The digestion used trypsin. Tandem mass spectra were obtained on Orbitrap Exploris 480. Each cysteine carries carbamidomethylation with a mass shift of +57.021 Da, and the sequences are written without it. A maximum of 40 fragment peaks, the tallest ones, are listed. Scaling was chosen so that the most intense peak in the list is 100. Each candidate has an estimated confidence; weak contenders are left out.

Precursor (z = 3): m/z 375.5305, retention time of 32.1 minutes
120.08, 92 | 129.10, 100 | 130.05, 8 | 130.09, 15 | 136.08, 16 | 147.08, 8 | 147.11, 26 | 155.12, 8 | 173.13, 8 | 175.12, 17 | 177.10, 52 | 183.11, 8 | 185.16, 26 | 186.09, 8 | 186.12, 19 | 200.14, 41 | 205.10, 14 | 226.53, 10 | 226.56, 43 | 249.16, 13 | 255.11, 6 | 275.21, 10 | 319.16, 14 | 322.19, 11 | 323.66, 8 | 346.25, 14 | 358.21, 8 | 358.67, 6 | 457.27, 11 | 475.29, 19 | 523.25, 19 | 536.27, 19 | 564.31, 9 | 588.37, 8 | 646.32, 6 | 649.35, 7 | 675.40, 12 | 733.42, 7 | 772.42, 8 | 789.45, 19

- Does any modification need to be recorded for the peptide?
  Modifications to report: none.

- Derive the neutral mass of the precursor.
  Multiplying (m/z − 1.00728) by 3 gives a neutral mass of 1123.570 Da.

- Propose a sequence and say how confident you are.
  MGFNSLEAKK
Chance of being right: 99%
Competing matches: nothing close

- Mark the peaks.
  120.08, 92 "immonium F" | 129.10, 100 "y1-H2O" | 130.05, 8 "none" | 130.09, 15 "y1-NH3" | 136.08, 16 "none" | 147.08, 8 "none" | 147.11, 26 "y1" | 155.12, 8 "none" | 173.13, 8 "none" | 175.12, 17 "none" | 177.10, 52 "none" | 183.11, 8 "none" | 185.16, 26 "none" | 186.09, 8 "none" | 186.12, 19 "none" | 200.14, 41 "none" | 205.10, 14 "none" | 226.53, 10 "none" | 226.56, 43 "none" | 249.16, 13 "none" | 255.11, 6 "none" | 275.21, 10 "y2" | 319.16, 14 "none" | 322.19, 11 "none" | 323.66, 8 "none" | 346.25, 14 "y3" | 358.21, 8 "none" | 358.67, 6 "none" | 457.27, 11 "y4-H2O" | 475.29, 19 "y4" | 523.25, 19 "none" | 536.27, 19 "none" | 564.31, 9 "none" | 588.37, 8 "y5" | 646.32, 6 "none" | 649.35, 7 "none" | 675.40, 12 "y6" | 733.42, 7 "none" | 772.42, 8 "y7-NH3" | 789.45, 19 "y7"

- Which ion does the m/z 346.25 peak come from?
  m/z 346.25: y3, the last 3 residues (AKK), charge 1+.

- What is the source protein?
  Ornithine aminomutase (CBS1_07525, A0ABX5QTW5), residues 58 to 67.